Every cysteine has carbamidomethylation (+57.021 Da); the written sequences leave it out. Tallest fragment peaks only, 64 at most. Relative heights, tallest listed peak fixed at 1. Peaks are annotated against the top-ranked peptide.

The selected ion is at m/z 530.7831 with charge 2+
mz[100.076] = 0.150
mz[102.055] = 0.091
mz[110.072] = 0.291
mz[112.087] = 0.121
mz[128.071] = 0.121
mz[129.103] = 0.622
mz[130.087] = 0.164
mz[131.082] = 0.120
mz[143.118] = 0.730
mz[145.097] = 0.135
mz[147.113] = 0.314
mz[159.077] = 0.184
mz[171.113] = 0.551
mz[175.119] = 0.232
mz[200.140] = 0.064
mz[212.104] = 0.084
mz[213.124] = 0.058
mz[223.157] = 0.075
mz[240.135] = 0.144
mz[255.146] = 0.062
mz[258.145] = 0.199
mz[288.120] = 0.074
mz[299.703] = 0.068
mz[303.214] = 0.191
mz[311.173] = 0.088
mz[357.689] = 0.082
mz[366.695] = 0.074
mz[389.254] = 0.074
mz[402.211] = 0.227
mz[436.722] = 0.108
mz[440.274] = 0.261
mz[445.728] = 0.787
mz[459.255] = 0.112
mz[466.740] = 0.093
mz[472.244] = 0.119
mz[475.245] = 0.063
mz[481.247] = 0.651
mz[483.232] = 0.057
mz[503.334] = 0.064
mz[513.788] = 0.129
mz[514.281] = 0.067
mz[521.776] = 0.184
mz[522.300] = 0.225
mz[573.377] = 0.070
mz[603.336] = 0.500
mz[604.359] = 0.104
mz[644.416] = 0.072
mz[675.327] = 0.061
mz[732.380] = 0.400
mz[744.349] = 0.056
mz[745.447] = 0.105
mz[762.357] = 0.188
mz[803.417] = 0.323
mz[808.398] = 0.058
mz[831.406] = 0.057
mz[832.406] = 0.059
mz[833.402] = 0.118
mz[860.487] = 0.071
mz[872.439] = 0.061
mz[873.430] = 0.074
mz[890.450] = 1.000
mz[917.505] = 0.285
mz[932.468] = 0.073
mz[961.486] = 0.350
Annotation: 890.45 (y7), 445.73 (y7++), 143.12 (a2), 481.25 (y8++), 129.10 (y1-H2O), 171.11 (b2), 603.34 (y4), 732.38 (y5), 961.49 (y8), 803.42 (y6), 147.11 (y1), 110.07 (immonium H), 440.27 (y3), 402.21 (y6++), 258.15 (b3), 303.21 (y2), 159.08 (int AS), 521.78 (p-H2O++), 130.09 (y1-NH3), 240.14 (b3-H2O), 112.09 (immonium R-NH3), 131.08 (int AS-CO), 472.24 (y8-H2O++), 436.72 (y7-H2O++), 102.06 (immonium E), 311.17 (b4-H2O), 357.69 (y5-H2O++), 288.12 (int SAE), 366.70 (y5++), 873.43 (y7-NH3), 872.44 (y7-H2O)
Sequence: VASAEYHRK
Probability correct: 99%
Monoisotopic mass: 1059.5461 Da | Backbone bonds with an ion: 8 of 8 | Protein: Mortality factor 4-like protein 2 (MORF4L2, Q15014) | Neutral mass: 1059.552 Da | Stretches of unproven order: none

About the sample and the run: Sample organism: Homo sapiens. Experimental condition: material: cell line; strain: IOSE7675. The protease here was trypsin. Fragmentation was done with HCD.